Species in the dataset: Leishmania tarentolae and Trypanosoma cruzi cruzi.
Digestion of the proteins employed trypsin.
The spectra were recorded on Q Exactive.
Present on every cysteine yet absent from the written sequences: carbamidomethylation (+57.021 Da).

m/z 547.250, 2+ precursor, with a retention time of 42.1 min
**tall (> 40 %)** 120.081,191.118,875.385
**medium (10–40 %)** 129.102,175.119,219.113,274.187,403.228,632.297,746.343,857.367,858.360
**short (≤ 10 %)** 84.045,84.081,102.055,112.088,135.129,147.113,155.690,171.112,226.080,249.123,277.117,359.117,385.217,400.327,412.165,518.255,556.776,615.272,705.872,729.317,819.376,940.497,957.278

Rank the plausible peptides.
{"AFENNDEVR": "99%"}

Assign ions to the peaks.
F immonium (120.081), a(2) (191.118), y(7) (875.385), y(6) (746.343), b(2) (219.113), y(1) (175.119), y(2) (274.187), y(3) (403.228), y(5) (632.297), y(7)-NH3 (858.360), y(7)-H2O (857.367), y(4) (518.255), E immonium (102.055), y(6)-NH3 (729.317), internal FE-CO (249.123), E-H2O immonium (84.045), internal FE (277.117), internal NDE (359.117), y(5)-NH3 (615.272), y(3)-H2O (385.217), R-NH3 immonium (112.088)

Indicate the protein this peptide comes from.
Uncharacterized protein (C3747_22g1705c, A0A2V2WK95, Trypanosoma cruzi), residues 38 to 46.

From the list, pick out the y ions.
y1, y2, y3, y4, y5, y6 and y7.

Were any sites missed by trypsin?
No site was missed.

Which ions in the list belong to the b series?
b2.